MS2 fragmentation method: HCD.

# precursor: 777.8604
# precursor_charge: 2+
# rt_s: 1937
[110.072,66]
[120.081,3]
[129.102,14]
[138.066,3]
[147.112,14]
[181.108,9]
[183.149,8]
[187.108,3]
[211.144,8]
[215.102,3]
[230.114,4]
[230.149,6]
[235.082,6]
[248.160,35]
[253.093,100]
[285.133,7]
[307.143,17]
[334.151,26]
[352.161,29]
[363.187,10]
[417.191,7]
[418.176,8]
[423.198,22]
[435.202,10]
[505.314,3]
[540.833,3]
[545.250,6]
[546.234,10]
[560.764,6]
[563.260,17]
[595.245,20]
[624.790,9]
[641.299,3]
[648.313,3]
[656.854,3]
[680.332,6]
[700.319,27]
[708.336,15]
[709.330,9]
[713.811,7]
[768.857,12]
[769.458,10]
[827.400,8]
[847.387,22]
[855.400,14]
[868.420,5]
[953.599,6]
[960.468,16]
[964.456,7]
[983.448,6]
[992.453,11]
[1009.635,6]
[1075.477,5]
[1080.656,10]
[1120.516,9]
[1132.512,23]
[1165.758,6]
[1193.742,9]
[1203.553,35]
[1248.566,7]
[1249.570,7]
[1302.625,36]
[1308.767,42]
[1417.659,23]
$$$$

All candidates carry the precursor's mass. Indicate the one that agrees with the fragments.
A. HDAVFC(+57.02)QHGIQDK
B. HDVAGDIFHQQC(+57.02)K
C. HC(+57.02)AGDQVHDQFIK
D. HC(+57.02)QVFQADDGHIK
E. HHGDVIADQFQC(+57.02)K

The answer is HDVAGDIFHQQC(+57.02)K, option B. Matched b and y ions stand at 7 for A, 23 for B, 3 for C, 3 for D and 11 for E.

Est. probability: 0.99
Marked peaks:
110.07 → Imm-H
120.08 → Imm-F
129.10 → y1-H2O+
147.11 → y1+
187.11 → internal DV-CO
215.10 → internal DV
235.08 → b2-H2O+
253.09 → b2+
285.13 → internal FH
307.14 → y2+
334.15 → b3-H2O+
352.16 → b3+
417.19 → y3-H2O+
418.18 → y3-NH3+
423.20 → b4+
435.20 → y3+
545.25 → y4-H2O+
546.23 → y4-NH3+
560.76 → b10++
563.26 → y4+
595.25 → b6+
624.79 → b11++
680.33 → a7+
700.32 → y5+
708.34 → b7+
709.33 → y12++
768.86 → parent-H2O++
827.40 → a8+
847.39 → y6+
855.40 → b8+
960.47 → y7+
964.46 → a9+
992.45 → b9+
1120.52 → b10+
1132.51 → y9+
1203.55 → y10+
1248.57 → b11+
1249.57 → b11+ isotope
1302.63 → y11+
1417.66 → y12+